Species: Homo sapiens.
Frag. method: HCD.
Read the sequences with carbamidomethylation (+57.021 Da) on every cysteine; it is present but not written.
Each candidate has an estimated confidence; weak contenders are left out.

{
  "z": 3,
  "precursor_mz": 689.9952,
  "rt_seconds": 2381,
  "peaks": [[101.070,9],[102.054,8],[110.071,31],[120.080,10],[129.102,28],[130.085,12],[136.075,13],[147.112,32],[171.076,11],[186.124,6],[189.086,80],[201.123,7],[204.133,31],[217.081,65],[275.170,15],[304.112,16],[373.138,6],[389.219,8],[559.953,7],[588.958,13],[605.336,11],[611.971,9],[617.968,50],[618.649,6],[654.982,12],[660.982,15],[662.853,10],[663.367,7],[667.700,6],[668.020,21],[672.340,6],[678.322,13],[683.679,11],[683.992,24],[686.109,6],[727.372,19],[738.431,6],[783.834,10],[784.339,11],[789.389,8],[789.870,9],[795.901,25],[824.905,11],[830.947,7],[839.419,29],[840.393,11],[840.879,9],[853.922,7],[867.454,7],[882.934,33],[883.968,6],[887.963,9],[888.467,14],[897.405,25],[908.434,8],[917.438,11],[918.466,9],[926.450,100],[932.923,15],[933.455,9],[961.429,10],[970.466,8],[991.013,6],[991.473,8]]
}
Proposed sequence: SESSSHEDYIRQFLNAGK (confidence 99%)
Formula: C88H134N26O32 | Monoisotopic mass: 2066.9657 Da | Error: -1.0 ppm | Explained intensity: 74% | Bond coverage: 12 of 17 | Source protein: Biliverdin reductase A (BLVRA, P53004) | Position in protein: 75-92 | Measured neutral mass: 2066.964 Da
Fragment annotation: imm. Q (101.07); imm. E (102.05); imm. H (110.07); imm. F (120.08); y1-H2O (129.10); y1-NH3 (130.09); imm. Y (136.08); y1 (147.11); y2-H2O (186.12); a2 (189.09); y2 (204.13); b2 (217.08); y3 (275.17); b3 (304.11); b4-H2O (373.14); QFL internal (389.22); y15+++ (588.96); y10++ (605.34); y16+++ (617.97); y17+++ (660.98); y11++ (662.85); prec-H2O+++ (683.99); y12++ (727.37); b13++ (783.83); b13++ M+1 (784.34); y13++ (795.90); y14++ (839.42); y15++ (882.93); b15++ (897.41); y16-H2O++ (917.44); y16++ (926.45); b16++ (932.92); b17++ (961.43)